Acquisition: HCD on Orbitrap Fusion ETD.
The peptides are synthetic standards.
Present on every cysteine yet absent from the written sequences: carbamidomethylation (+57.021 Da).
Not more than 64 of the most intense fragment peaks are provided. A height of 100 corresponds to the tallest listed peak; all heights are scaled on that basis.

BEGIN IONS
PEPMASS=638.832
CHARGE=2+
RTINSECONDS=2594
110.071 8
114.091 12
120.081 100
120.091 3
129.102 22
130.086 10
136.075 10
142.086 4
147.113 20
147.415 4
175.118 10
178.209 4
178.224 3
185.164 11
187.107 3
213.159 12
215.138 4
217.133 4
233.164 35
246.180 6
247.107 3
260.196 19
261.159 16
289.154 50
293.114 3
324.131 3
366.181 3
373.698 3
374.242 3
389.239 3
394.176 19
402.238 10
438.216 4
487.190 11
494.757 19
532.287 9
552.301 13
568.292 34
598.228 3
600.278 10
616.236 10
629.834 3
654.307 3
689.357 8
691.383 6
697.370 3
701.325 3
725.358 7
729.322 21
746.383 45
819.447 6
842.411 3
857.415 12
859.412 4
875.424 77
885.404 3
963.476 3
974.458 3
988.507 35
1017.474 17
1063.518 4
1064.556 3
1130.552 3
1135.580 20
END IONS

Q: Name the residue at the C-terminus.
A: It is lysine (K).

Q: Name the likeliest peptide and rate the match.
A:
1. [Acetyl]-VFIEGHYELK, probability 0.85

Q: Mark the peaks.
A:
* 120.08 = imm F
* 875.42 = y_7
* 289.15 = b_2
* 746.38 = y_6
* 988.51 = y_8
* 568.29 = y_9(2+)
* 129.10 = y_1-H2O
* 147.11 = y_1
* 1135.58 = y_9
* 260.20 = y_2
* 494.76 = y_8(2+)
* 1017.47 = b_8
* 261.16 = a_2
* 552.30 = y_4
* 857.42 = y_7-H2O
* 114.09 = a_1
* 487.19 = internal EGHY
* 402.24 = b_3
* 130.09 = y_1-NH3
* 136.08 = imm Y
* 689.36 = y_5
* 110.07 = imm H
* 725.36 = b_6
* 142.09 = b_1
* 438.22 = y_7(2+)
* 293.11 = internal YE
* 389.24 = y_3
* 324.13 = internal EGH
* 374.24 = a_3
* 373.70 = y_6(2+)
* 1130.55 = b_9
* 697.37 = a_6

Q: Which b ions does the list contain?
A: b1, b2, b3, b6, b8 and b9.

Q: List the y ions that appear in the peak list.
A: y1, y2, y3, y4, y5, y6, y7, y8 and y9.